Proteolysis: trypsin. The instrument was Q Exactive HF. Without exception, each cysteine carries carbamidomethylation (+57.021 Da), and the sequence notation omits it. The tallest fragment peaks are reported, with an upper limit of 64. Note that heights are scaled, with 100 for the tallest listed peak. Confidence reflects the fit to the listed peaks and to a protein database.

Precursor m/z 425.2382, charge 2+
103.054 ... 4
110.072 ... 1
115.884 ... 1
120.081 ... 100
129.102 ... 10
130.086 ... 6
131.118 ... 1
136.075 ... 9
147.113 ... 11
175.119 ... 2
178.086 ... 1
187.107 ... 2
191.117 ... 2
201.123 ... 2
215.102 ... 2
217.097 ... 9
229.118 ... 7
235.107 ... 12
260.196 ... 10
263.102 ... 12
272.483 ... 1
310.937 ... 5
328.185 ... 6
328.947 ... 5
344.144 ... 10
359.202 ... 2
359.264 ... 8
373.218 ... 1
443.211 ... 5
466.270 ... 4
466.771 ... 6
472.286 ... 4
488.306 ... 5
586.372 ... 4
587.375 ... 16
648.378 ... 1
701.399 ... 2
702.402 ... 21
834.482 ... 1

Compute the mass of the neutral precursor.
Using (m/z − 1.00728) × 2, the mass is 848.462 Da.

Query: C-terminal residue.
K, lysine.

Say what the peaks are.
120.08 Imm-F; 129.10 y1-H2O; 130.09 y1-NH3; 147.11 y1; 187.11 int(DV-CO); 201.12 int(VE-CO); 215.10 int(DV); 229.12 int(VE); 235.11 a2; 260.20 y2; 263.10 b2; 328.19 int(VEV); 344.14 int(DVE); 359.26 y3; 443.21 int(DVEV); 488.31 y4; 587.38 y5; 702.40 y6

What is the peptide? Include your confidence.
FDVEVLK (0.99)

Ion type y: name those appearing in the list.
y1, y2, y3, y4, y5 and y6.

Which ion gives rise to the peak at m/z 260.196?
The annotation at m/z 260.196 is y2, which stands for the last 2 residues (LK), charge 1+.